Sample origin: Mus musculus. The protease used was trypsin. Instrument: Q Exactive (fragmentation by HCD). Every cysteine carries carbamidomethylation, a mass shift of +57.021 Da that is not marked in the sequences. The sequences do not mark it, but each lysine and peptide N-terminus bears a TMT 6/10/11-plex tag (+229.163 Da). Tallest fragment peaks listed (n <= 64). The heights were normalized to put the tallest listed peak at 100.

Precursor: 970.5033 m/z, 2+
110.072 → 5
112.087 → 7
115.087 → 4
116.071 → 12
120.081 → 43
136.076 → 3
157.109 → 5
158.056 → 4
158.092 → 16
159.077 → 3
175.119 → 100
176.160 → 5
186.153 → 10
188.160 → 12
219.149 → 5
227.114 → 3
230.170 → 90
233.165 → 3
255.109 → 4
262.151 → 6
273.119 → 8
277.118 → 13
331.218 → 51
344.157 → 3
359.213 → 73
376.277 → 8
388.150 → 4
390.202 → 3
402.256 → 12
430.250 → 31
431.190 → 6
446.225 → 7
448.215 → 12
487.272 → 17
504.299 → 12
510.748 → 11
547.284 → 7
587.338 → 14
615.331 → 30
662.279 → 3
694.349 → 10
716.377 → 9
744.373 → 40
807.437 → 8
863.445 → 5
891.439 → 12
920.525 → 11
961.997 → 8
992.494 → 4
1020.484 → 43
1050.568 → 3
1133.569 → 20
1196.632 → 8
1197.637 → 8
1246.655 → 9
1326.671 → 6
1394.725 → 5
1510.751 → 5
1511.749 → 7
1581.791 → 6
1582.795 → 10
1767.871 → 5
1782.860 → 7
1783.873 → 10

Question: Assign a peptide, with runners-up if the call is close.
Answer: {"EAGQEFEIIFVSADR": "high"}

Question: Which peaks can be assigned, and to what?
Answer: y1 (175.119), whole tag (230.170), b1 (359.213), a1 (331.218), b7 (1020.484), imm(F) (120.081), b5 (744.373), b2 (430.250), b4 (615.331), b8 (1133.569), b3 (487.272), y1-NH3 (158.092), a4 (587.338), internal EF (277.118), b6 (891.439), y4 (448.215), a2 (402.256), y8 (920.525), y6 (694.349), y14 isotope (1582.795), a5 (716.377), b9 (1246.655), y7 (807.437), y10 isotope (1197.637), precursor-NH3++ (961.997), y10 (1196.632), y2-NH3 (273.119), y13 isotope (1511.749), imm(R-NH3) (112.087), y5 (547.284), y14 (1581.791), y4-NH3 (431.190), y13 (1510.751), a6 (863.445), y1-H2O (157.109), a7 (992.494), internal SA (159.077), internal FEI (390.202), y3-NH3 (344.157)

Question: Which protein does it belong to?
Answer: Nucleoredoxin (Nxn, P97346), residues 224 to 238.

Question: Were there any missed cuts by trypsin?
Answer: No missed sites.